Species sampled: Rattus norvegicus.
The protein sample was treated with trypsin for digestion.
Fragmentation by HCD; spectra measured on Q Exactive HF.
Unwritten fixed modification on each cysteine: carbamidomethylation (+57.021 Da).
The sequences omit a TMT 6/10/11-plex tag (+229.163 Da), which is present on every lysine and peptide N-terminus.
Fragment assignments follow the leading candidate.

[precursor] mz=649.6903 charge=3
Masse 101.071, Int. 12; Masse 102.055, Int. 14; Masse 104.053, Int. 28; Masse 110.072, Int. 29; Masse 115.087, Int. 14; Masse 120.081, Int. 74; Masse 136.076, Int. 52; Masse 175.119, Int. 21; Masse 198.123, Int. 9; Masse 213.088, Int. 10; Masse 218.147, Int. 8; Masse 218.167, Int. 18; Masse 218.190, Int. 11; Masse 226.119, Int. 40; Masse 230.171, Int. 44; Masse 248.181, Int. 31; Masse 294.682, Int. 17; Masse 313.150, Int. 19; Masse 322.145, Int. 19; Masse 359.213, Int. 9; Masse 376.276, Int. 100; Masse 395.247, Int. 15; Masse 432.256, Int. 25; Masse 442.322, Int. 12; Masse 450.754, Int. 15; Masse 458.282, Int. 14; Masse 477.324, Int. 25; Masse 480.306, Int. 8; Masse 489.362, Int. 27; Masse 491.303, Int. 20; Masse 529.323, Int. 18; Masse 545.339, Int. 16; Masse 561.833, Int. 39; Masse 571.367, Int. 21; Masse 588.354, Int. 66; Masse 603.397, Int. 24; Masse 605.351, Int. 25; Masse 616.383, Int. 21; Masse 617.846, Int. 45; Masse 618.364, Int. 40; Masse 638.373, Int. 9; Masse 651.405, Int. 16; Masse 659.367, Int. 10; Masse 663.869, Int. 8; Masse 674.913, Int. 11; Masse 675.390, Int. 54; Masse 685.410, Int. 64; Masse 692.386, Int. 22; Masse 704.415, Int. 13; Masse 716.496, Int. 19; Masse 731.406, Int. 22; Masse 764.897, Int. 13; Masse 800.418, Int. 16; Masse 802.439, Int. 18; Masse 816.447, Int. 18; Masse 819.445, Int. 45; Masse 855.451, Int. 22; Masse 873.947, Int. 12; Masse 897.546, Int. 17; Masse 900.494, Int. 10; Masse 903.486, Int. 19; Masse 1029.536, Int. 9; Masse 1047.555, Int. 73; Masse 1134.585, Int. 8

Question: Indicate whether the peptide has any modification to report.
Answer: Nope.

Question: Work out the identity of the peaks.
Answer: Imm-Q at 101.071, Imm-E at 102.055, Imm-F at 120.081, whole tag at 230.171, y_3++ at 294.682, int PQS at 313.150, b_1 at 359.213, y_1 at 376.276, y_6++ at 450.754, b_2 at 458.282, y_2 at 491.303, y_3 at 588.354, b_3 at 605.351, y_4 at 675.390, b_4 at 704.415, b_5 at 819.445, y_6 at 900.494, b_7 at 1047.555

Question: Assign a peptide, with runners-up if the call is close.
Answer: EVFVDIDPQSPDK
Estimated confidence: 99%
Likely co-fragmented peptide: LVENMSSGTADALGLSR/3 at m/z 650.68, with y_1 at 175.119, y_4 at 432.256, b_2 at 442.322, y_5 at 545.339, b_3 at 571.367, b_4 at 685.410, y_7 at 731.406, y_8 at 802.439, b_5 at 816.447, b_6 at 903.486